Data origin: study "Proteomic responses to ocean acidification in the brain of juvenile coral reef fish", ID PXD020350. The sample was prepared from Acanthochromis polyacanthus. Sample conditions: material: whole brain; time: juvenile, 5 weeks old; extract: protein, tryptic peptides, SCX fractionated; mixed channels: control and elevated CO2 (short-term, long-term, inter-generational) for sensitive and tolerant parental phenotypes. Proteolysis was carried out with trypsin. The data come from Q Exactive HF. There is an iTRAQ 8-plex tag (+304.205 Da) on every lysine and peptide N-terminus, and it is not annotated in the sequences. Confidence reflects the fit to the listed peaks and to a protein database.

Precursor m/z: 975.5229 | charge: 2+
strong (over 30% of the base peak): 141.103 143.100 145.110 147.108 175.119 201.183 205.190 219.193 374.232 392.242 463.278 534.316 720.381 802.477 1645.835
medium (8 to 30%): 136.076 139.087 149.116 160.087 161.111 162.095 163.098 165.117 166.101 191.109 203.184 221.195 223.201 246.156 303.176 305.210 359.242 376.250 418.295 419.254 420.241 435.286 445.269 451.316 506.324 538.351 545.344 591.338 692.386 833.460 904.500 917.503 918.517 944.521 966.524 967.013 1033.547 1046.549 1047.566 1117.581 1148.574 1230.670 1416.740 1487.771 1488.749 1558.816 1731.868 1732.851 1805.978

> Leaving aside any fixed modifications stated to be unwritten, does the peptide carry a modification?
No, there is none to report.

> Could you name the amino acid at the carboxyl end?
R, arginine.

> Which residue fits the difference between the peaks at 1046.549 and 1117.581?
Difference 71.032, in line with alanine (A) (residue mass 71.037).

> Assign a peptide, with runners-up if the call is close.
SAAGELAEDSGLSVLAR [confident]

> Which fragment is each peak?
175.119: y(1) | 246.156: y(2) | 305.210: intact tag | 359.242: y(3) | 392.242: b(1) | 435.286: a(2) | 445.269: b(2)-H2O | 463.278: b(2) | 506.324: a(3) | 534.316: b(3) | 545.344: y(5) | 591.338: b(4) | 692.386: a(5) | 720.381: b(5) | 802.477: y(8) | 833.460: b(6) | 904.500: b(7) | 917.503: y(9) | 966.524: parent-H2O++ | 967.013: parent-NH3++ | 1033.547: b(8) | 1046.549: y(10) | 1117.581: y(11) | 1148.574: b(9) | 1230.670: y(12) | 1416.740: y(14) | 1487.771: y(15) | 1558.816: y(16)

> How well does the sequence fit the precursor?
Calculation gives m/z 975.5259, hence an error of -3.1 ppm.

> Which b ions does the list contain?
b1, b2, b3, b4, b5, b6, b7, b8 and b9.

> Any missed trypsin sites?
Missed sites: 0.

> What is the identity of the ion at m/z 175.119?
The signal at m/z 175.119 corresponds to y(1), namely the last residue (R), charge 1+.